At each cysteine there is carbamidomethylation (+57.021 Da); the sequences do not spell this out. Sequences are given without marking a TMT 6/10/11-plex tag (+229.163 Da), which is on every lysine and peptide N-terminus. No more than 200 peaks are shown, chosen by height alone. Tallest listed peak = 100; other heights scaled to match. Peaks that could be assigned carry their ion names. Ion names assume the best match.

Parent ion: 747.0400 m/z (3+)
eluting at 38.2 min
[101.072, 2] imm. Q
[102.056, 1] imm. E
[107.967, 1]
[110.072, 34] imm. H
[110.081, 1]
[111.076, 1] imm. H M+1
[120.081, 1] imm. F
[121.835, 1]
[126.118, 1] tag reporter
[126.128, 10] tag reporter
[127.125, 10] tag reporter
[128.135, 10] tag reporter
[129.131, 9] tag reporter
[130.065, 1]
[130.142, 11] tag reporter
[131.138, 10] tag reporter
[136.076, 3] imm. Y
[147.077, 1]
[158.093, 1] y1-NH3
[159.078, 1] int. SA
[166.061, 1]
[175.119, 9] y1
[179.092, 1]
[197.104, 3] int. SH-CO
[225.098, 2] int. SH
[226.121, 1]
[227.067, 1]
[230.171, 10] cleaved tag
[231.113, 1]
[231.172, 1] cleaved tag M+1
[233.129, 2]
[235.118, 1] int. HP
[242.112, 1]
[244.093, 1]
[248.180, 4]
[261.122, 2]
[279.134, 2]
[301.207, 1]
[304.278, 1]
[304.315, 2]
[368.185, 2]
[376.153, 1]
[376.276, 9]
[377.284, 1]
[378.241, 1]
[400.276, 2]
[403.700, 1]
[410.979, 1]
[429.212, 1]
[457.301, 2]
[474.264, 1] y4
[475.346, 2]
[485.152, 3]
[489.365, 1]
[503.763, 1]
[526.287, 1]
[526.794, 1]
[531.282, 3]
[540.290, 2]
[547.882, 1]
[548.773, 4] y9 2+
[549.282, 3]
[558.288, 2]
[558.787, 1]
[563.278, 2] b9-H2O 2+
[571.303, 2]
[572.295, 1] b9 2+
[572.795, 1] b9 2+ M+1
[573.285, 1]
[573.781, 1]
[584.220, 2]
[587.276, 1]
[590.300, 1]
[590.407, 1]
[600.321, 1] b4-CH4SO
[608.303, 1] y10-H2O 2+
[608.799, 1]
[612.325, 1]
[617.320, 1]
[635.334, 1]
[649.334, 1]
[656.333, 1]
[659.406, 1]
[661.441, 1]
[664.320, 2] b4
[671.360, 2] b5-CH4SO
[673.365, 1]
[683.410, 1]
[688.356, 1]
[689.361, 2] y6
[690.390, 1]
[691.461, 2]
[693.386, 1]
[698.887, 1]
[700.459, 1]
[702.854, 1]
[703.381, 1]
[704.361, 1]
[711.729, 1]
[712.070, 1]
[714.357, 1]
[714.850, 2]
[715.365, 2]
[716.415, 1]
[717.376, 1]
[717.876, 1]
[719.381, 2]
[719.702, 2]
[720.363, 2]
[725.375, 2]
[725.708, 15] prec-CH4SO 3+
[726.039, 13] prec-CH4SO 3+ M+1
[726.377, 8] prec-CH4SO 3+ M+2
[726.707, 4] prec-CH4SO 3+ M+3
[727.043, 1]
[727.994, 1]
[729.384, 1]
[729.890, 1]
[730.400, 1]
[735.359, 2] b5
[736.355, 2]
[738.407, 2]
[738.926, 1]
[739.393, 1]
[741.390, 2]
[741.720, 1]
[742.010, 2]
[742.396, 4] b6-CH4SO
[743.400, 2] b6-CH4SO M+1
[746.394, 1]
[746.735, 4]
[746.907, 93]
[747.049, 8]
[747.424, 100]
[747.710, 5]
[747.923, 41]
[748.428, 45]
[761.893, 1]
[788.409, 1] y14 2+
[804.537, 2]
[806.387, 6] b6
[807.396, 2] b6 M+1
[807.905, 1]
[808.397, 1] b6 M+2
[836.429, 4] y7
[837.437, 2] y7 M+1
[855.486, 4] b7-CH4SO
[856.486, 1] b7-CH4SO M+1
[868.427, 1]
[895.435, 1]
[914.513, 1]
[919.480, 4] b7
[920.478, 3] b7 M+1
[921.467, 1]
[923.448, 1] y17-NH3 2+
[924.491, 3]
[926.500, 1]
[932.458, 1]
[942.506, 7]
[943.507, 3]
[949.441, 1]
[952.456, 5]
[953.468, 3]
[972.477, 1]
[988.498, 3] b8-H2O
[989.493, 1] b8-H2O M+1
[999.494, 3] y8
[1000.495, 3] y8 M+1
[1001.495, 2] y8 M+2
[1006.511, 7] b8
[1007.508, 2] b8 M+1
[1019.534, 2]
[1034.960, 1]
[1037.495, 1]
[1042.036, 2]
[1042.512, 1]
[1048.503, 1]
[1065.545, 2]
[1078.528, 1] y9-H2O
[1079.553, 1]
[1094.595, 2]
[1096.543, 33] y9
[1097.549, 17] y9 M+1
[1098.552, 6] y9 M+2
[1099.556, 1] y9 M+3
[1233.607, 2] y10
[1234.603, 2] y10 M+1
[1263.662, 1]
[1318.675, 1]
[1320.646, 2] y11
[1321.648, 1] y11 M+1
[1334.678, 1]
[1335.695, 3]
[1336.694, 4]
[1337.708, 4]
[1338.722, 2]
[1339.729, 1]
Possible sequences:
1) M[Oxidation]SAEAALSHPYFQSLGER - almost certain
Chemical formula: C95[13C]4H152N25[15N]O31S
Calculated monoisotopic mass: 2238.0942 Da
Share of listed intensity explained: 39%
Bond coverage: 11 of 17
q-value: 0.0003
From protein: Cyclin-dependent kinase 18 (Cdk18, O35832)
Organism: Rattus norvegicus
Observed mass: 2238.098 Da
Order not shown by the fragments: M1-E4, Q13-S14, L15-E17

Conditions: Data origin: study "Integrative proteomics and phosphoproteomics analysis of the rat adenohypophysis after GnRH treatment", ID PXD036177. The sample was prepared from Rattus norvegicus. Sample conditions: material: adenohypophysis; multiplexed conditions: negative control and GnRH (gonadorelin) treated. The digest was prepared with trypsin. Mass spectrometer Q Exactive HF, fragmentation HCD.